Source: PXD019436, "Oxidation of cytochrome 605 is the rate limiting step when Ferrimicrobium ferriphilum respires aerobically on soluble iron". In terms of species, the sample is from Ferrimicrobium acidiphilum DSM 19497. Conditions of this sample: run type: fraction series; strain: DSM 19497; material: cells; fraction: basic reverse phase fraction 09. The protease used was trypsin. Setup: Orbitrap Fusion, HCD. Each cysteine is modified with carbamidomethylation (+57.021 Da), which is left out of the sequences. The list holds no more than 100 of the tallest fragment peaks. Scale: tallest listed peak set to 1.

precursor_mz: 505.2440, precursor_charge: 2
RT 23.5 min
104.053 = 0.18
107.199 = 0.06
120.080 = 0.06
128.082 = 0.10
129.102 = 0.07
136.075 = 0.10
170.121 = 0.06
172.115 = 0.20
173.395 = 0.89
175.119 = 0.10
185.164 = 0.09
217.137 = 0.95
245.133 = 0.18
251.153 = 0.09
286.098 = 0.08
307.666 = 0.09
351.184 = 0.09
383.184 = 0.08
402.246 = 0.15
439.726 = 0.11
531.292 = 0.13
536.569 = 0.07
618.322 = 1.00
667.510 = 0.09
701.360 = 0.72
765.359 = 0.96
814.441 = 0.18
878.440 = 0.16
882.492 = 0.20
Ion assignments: 175.119 -> y1 +R, 402.246 -> y3 +LN, 531.292 -> y4 +E, 618.322 -> y5 +S, 765.359 -> y6 +M[Oxidation], 383.184 -> y6(2+), 878.440 -> y7 +L, 439.726 -> y7(2+), 245.133 -> b2 +ML, 701.360 -> y6-CH4SO, 351.184 -> y6-CH4SO(2+), 814.441 -> y7-CH4SO, 217.137 -> a2, 104.053 -> Imm-M
Peptide call: MLM[Oxidation]SELNR
Match probability: 99%
PTMs: oxidation on M3
Formula: C40H72N12O14S2
Theoretical neutral mass: 1008.4732 Da
Error: +0.2 ppm
Explained intensity: 69%
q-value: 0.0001
Measured neutral mass: 1008.473 Da
Stretches of unproven order: L6-N7